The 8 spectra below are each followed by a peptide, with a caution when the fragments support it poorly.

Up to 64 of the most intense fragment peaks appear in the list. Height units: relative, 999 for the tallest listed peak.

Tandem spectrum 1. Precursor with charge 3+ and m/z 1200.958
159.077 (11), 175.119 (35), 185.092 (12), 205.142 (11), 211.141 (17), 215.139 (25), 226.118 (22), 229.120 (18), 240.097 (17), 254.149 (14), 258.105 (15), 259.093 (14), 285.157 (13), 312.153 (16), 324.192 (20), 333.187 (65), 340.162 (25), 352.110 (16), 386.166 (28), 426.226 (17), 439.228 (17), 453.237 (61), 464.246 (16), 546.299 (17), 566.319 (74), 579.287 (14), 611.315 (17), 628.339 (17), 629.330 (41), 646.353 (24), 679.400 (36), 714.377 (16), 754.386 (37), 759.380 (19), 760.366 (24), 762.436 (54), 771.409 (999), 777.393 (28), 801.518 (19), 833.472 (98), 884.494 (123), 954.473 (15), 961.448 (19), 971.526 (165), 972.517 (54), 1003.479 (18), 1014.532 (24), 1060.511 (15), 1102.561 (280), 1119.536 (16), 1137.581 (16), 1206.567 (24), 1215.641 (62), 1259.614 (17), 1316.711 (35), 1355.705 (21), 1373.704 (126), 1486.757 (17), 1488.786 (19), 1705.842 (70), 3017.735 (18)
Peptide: TLFGNLM[Oxidation]SSSVSALDTVTTTALGTLMSIPQNVSAR isolated at M+1
Reliability: 0.90
Intensity explained: 67% | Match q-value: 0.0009 | From protein: Kinesin-like protein KIF11 (LOC113839111, A0A9J7HDL4)
Matched peaks:
159.077,SA internal
175.119,y1
215.139,b2
226.118,PQ internal
229.120,LD internal
285.157,GNL internal
333.187,y3
340.162,PQN internal
439.228,PQNV internal
546.299,y5
628.339,b6-H2O
629.330,b6-NH3
646.353,b6
754.386,y7-NH3
771.409,y7
884.494,y8
971.526,y9
1102.561,y10
1215.641,y11
1355.705,y13-H2O
1373.704,y13

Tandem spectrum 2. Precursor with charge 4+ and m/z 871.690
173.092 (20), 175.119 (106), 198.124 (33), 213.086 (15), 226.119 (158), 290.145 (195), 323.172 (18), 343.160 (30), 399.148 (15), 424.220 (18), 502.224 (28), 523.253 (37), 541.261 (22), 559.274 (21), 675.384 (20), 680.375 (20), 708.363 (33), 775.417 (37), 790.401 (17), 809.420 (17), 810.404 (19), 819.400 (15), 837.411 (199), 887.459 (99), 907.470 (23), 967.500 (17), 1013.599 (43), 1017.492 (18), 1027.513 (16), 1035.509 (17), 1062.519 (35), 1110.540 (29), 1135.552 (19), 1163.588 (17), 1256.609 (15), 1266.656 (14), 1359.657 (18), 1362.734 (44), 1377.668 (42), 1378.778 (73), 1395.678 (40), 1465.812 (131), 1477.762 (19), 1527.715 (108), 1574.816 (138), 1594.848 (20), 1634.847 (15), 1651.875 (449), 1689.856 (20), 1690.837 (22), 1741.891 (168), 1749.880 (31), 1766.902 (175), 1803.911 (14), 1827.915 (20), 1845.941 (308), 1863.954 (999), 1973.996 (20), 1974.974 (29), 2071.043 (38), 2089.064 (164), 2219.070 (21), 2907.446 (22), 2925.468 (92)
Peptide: TASTPTPPQTGGGLEPQPN[Deamidated]GESPQVAVIIRPDDR
Reliability: 0.85
Intensity explained: 71% | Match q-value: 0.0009
Matched peaks:
173.092,b2
175.119,y1
198.124,PQ-CO internal
213.086,PN[Deamidated] internal
226.119,PQ internal
290.145,y2
323.172,PPQ internal
343.160,b4-H2O
399.148,PN[Deamidated]GE internal
424.220,TPPQ internal
502.224,y4
541.261,b6-H2O
559.274,b6
1377.668,b15-H2O
1378.778,y12
1395.678,b15
1465.812,y13
1594.848,y14
1634.847,y15-NH3
1651.875,y15
1749.880,y16-NH3
1766.902,y16
1845.941,y17-H2O
1863.954,y17
1973.996,y18-H2O
1974.974,y18-NH3
2071.043,y19-H2O
2089.064,y19
2907.446,y28-H2O
2925.468,y28

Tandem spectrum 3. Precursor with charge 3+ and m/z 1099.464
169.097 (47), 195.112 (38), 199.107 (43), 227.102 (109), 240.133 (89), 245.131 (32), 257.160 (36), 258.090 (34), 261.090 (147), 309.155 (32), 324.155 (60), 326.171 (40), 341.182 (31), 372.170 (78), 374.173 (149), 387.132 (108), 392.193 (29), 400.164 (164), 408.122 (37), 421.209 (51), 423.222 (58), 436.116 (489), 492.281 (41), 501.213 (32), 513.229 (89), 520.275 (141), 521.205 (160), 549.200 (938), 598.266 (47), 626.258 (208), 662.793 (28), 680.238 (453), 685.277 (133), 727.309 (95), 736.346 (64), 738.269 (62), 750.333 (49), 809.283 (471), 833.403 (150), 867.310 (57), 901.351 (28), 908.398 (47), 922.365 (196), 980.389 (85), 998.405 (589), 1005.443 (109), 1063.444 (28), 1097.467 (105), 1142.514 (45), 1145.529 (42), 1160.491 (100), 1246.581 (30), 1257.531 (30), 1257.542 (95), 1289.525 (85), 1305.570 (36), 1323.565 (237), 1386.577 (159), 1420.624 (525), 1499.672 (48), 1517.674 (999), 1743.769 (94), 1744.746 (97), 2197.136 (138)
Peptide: C[Pyro-carbamidomethyl]EYLMELMTPAAC[Carbamidomethyl]PEPPPEVPTDGDHDEL
Reliability: 0.70
Matched peaks:
169.097,PA internal
195.112,PP internal
199.107,TP internal
227.102,PE internal
240.133,PAA internal
245.131,LM internal
258.090,C[Carbamidomethyl]P internal
261.090,ME internal
324.155,PEP internal
326.171,PEV internal
341.182,TPAA internal
374.173,LME internal
387.132,C[Carbamidomethyl]PE internal
400.164,PAAC[Carbamidomethyl] internal
408.122,a3
421.209,PEPP internal
423.222,PPEV internal
436.116,b3
513.229,y4
520.275,PPPEV internal
521.205,a4
549.200,b4
626.258,PAAC[Carbamidomethyl]PE internal
680.238,b5
685.277,y6
750.333,y14-H2O^2
809.283,b6
901.351,y8
922.365,b7
980.389,y9-H2O
998.405,y9
1097.467,y10
1323.565,y12
1420.624,y13
1499.672,y14-H2O
1517.674,y14
1743.769,y16

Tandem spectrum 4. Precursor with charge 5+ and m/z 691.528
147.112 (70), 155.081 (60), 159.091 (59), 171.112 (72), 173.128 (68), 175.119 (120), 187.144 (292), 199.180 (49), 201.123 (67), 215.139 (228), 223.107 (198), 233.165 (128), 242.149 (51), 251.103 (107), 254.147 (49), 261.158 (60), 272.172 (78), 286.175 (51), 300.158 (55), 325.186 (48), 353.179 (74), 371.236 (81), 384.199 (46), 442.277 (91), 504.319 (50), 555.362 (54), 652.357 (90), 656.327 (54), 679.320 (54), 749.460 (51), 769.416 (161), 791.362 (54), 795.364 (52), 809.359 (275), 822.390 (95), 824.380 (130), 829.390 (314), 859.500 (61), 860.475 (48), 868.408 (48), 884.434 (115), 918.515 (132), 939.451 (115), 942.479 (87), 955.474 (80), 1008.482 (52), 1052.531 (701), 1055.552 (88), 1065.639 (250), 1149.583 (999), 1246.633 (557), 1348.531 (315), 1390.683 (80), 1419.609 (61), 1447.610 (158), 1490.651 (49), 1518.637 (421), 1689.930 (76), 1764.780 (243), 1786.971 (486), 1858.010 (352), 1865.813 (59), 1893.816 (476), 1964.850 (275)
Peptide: SYIEGYVPSQADVAVFEAVSGPPPADLC[Carbamidomethyl]HALR, carrying a calcium ion in place of two protons (+37.947 Da) at an undetermined site
Reliability: 0.90
From protein: Elongation factor 1-beta (Eef1b2, A0A3L7IBK4)
Matched peaks:
155.081,GP internal
171.112,VA internal
175.119,y1
223.107,a2
251.103,b2
656.327,y5
769.416,y6
884.434,y7
955.474,y8
1052.531,y9
1149.583,y10
1246.633,y11
1348.531,b12
1390.683,y13
1419.609,a13
1447.610,b13
1490.651,a14
1518.637,b14
1764.780,b16
1865.813,a17
1893.816,b17
1964.850,b18

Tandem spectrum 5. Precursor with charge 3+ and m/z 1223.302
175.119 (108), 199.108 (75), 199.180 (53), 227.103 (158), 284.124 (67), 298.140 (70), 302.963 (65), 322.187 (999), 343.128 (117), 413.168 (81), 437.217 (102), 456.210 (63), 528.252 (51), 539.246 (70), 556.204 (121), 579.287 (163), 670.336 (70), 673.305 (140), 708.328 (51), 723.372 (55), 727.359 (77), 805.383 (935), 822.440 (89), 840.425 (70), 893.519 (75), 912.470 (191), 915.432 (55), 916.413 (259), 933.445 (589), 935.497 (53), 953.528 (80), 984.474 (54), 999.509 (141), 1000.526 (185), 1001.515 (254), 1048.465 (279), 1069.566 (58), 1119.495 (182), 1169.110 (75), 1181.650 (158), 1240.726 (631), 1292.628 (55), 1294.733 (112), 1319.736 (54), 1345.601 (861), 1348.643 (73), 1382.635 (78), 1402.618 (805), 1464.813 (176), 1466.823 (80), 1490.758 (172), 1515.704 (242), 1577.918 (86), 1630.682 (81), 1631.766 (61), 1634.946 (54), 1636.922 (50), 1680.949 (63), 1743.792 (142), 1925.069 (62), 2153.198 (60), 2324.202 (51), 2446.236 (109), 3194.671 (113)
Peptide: DSGTLTLGLLLRPEGLTSVLDLGPEADQPEAADFR isolated at M+1
Reliability: 0.90
Intensity explained: 70% | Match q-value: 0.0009
Matched peaks:
175.119,y1
199.108,PE-CO internal
227.103,PE internal
284.124,PEG internal
298.140,PEA internal
322.187,y2
343.128,b4-H2O
413.168,PEAD internal
437.217,y3
456.210,b5-H2O
579.287,y5
670.336,b7-H2O
673.305,y12^2
708.328,y6
727.359,b8-H2O
805.383,y7
915.432,y8-H2O
916.413,y8-NH3
933.445,y8
953.528,b10-H2O
1048.465,y9
1119.495,y10
1240.726,b12
1345.601,y12
1402.618,y13
1466.823,b14
1515.704,y14
1636.922,b16
1743.792,y16

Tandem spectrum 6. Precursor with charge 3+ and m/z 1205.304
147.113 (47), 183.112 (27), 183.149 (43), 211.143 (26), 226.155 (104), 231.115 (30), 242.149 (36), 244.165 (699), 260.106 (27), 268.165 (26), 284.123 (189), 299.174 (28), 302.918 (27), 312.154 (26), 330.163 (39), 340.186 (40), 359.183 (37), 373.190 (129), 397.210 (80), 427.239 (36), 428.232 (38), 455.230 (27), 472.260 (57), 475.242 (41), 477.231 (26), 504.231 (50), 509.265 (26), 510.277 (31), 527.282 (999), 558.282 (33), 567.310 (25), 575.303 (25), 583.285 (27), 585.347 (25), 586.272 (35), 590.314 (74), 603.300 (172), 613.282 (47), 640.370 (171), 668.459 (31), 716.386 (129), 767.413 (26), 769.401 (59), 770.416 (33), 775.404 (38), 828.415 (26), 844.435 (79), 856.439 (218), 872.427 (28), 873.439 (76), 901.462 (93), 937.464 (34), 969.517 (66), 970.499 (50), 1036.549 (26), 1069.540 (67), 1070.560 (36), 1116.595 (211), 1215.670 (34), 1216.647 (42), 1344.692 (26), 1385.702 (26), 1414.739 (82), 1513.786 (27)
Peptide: MLQMVLQGSVGTTVNQGP[Oxidation]LEVAQVFLSEIPADPK isolated at M+1
Reliability: 0.90
Intensity explained: 79%
Matched peaks:
147.113,y1
183.149,IP-CO internal
211.143,IP internal
226.155,y2-H2O
231.115,MV internal
242.149,LQ internal
244.165,y2
260.106,QM internal
284.123,PAD internal
340.186,EIP internal
373.190,b3
397.210,IPAD internal
472.260,LQMV internal
477.231,FLSE internal
504.231,b4
509.265,y5-H2O
527.282,y5
575.303,a5
586.272,b5-NH3
603.300,b5
640.370,y6
716.386,b6
769.401,y7
844.435,b7
856.439,y8
901.462,b8
969.517,y9
970.499,b9-H2O
1069.540,b10-H2O
1116.595,y10
1215.670,y11
1414.739,y13

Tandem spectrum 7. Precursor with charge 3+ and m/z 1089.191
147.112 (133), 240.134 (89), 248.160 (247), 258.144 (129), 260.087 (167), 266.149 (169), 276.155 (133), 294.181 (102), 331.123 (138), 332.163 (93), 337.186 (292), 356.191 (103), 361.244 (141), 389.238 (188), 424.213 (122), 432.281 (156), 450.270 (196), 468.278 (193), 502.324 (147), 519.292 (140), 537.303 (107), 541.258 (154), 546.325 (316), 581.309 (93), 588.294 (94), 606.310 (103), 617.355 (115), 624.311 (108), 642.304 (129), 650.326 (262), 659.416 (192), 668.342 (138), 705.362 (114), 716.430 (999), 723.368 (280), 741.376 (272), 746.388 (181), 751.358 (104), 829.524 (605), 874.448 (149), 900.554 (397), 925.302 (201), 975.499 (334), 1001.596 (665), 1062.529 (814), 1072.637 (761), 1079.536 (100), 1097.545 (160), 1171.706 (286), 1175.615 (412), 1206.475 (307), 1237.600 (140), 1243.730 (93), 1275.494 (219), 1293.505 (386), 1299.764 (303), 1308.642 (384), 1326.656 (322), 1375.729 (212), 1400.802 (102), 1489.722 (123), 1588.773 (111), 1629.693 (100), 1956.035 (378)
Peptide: SYGDEEEDPALSPPAALM[Oxidation]SLLSTQEDLLEK isolated at M+1
Reliability: 0.99
Intensity explained: 34% | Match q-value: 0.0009
Matched peaks:
147.112,y1
240.134,PAA internal
258.144,y2-H2O
266.149,PPA internal
276.155,y2
332.163,ALM[Oxidation] internal
337.186,PPAA internal
389.238,y3
450.270,PPAAL internal
502.324,y4
617.355,y5
746.388,y6
874.448,y7
925.302,b8
975.499,y8
1062.529,y9
1175.615,y10
1206.475,b11
1275.494,b12-H2O
1293.505,b12
1375.729,y12
1629.693,b16

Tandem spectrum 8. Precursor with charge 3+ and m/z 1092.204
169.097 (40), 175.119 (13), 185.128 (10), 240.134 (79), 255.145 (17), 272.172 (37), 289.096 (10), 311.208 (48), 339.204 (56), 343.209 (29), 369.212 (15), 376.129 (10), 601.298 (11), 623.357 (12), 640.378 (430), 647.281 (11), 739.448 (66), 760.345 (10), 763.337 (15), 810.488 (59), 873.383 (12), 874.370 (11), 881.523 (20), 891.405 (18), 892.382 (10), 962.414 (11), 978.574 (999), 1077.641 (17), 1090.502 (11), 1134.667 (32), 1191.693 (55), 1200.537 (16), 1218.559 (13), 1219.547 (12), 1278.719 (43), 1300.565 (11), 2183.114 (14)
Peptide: LAM[Oxidation]DFGGAGAAQQGLTDSC[Carbamidomethyl]QSGGVPAAVPSLAPR isolated at M+1
Reliability: 0.85
Intensity explained: 90% | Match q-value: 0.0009 | From protein: Polyadenylate-binding protein (Pabpc4, A0A8C2MFB6)
Matched peaks:
169.097,PA internal
175.119,y1
185.128,b2
240.134,PAA internal
255.145,y2-NH3
272.172,y2
289.096,C[Carbamidomethyl]Q internal
339.204,VPAA internal
343.209,y3
369.212,PSLA internal
376.129,SC[Carbamidomethyl]Q internal
623.357,y6-NH3
640.378,y6
739.448,y7
810.488,y8
881.523,y9
978.574,y10
1077.641,y11
1134.667,y12
1191.693,y13
1278.719,y14

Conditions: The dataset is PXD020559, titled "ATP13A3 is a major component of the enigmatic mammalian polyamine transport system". Biological source: Cricetulus griseus. Protein cleavage by trypsin. What were the spectra measured on? Q Exactive HF. Note that fragments of known charge are reported as if singly charged.